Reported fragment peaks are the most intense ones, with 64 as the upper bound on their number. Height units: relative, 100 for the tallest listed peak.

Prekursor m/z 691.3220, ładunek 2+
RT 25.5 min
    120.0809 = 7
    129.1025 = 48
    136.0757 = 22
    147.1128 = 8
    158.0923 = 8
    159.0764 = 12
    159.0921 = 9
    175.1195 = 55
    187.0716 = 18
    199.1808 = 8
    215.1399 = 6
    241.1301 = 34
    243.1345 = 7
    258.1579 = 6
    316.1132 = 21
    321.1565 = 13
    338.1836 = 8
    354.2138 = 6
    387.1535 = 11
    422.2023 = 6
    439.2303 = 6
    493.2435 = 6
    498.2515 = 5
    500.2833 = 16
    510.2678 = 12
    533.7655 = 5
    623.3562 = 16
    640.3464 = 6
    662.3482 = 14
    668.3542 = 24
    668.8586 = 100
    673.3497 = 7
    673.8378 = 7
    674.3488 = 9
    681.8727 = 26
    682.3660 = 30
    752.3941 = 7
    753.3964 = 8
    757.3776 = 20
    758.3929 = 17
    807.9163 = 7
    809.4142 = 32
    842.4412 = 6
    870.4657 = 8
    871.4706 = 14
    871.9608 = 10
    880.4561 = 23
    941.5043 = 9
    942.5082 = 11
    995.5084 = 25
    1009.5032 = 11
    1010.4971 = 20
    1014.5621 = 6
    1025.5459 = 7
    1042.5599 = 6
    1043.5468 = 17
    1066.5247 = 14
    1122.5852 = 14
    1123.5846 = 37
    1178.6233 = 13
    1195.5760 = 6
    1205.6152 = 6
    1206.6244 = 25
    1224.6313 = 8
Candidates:
#1 DAEAWFNEK[Carbamidomethyl]SK, toss-up, 55%
#2 DAEAWFNE[Carbamidomethyl]KSK, long shot, 15%
Same sequence; the site is what is uncertain.
Peaks accounted for, assuming the first:
  129.1025 y1-H2O
  809.4142 y6
  995.5084 y7
  316.1132 b3
  187.0716 b2
  1066.5247 y8
  662.3482 y5
  159.0764 a2
  387.1535 b4
  159.0921 imm. W
  147.1128 y1
  120.0809 imm. F
  1195.5760 y9
  498.2515 y7++
  533.7655 y8++

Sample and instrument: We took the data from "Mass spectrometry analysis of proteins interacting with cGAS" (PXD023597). organism=Homo sapiens. The protein sample was treated with trypsin for digestion. Instrument: LTQ Orbitrap Elite (fragmentation by HCD).